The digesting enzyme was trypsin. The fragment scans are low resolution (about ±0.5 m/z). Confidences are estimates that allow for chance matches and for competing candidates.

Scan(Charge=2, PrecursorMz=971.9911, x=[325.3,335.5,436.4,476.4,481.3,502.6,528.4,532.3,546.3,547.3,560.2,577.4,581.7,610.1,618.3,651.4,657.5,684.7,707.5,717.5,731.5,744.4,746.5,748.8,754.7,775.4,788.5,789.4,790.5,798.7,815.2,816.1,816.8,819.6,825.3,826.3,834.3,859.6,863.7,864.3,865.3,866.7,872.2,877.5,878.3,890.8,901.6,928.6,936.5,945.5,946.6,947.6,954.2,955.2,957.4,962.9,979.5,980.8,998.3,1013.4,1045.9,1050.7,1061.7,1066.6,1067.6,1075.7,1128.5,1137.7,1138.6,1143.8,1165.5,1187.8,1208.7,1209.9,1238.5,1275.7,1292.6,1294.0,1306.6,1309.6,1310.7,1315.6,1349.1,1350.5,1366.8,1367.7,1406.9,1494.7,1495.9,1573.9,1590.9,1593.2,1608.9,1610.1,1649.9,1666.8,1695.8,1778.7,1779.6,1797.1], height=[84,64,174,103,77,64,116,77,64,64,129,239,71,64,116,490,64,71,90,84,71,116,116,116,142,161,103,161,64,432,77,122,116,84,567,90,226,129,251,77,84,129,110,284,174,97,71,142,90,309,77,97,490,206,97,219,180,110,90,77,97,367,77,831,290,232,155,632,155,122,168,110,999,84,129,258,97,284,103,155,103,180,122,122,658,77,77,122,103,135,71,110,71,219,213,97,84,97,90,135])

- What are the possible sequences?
  YIATQGTAASNTLNTTSTK
Estimated confidence: 99%

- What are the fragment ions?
  436.4,y4
651.4,y6
979.5,y9
1066.6,y10
1137.7,y11
1208.7,y12
1366.8,y14
1494.7,y15
798.7,y16(2+)
1666.8,y17
834.3,y17(2+)
577.4,b5
877.5,b9
1406.9,b14
1608.9,b16
1695.8,b17
746.5,y7-H2O
481.3,y9-H2O(2+)
1649.9,y17-NH3
560.2,b5-NH3
717.5,b7-H2O
788.5,b8-H2O
789.4,b8-NH3
947.6,b10-NH3
1061.7,b11-NH3
1275.7,b13-NH3
1590.9,b16-H2O
707.5,a7
790.5,b8-NH3 13C
878.3,b9 13C
1067.6,y10 13C
1138.6,y11 13C
1367.7,y14 13C

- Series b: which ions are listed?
  b5, b9, b14, b16 and b17.

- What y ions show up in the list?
  y4, y6, y9, y10, y11, y12, y14, y15, y16 and y17.